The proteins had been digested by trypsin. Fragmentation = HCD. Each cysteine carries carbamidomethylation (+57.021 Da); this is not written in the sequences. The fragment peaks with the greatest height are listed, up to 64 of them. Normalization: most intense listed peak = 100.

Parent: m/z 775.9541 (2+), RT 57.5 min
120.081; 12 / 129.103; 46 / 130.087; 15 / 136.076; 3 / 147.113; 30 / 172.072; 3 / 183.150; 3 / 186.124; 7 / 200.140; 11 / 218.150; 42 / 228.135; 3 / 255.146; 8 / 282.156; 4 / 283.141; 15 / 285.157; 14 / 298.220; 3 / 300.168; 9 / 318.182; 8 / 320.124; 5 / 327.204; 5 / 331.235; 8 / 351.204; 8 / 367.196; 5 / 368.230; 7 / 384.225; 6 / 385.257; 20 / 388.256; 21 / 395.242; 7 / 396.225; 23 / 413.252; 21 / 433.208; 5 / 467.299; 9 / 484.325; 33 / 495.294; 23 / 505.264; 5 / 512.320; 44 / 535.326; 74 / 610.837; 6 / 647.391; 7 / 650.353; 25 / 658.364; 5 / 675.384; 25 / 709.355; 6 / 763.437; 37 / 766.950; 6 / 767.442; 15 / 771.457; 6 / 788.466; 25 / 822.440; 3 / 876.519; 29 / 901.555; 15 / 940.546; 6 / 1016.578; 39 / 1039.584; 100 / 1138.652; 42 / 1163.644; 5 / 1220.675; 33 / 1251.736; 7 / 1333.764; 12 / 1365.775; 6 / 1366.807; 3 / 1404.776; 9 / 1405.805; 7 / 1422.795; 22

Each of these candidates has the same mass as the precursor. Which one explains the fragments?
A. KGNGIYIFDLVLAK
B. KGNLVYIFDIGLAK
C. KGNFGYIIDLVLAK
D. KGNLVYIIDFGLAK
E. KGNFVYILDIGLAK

KGNLVYIIDFGLAK, option D.

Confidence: secure
Assignments:
imm. F	120.081
y1-H2O	129.103
y1-NH3	130.087
imm. Y	136.076
y1	147.113
internal GN	172.072
b2	186.124
y2-H2O	200.140
y2	218.150
internal NL	228.135
b3-H2O	282.156
b3-NH3	283.141
internal GNL	285.157
b3	300.168
internal FGL	318.182
internal DFG	320.124
internal NLV	327.204
y3	331.235
internal GNLV	384.225
a4	385.257
y4	388.256
b4-H2O	395.242
b4-NH3	396.225
b4	413.252
internal IDFG	433.208
a5	484.325
b5-NH3	495.294
internal YIID	505.264
b5	512.320
y5	535.326
b11^2	610.837
a6	647.391
y6	650.353
b6-NH3	658.364
b6	675.384
y7	763.437
p-H2O^2	766.950
p-NH3^2	767.442
b7	788.466
y8	876.519
b8	901.555
b9	1016.578
y9	1039.584
y10	1138.652
b10	1163.644
b11	1220.675
y11	1251.736
b12	1333.764
y12	1365.775
y13	1422.795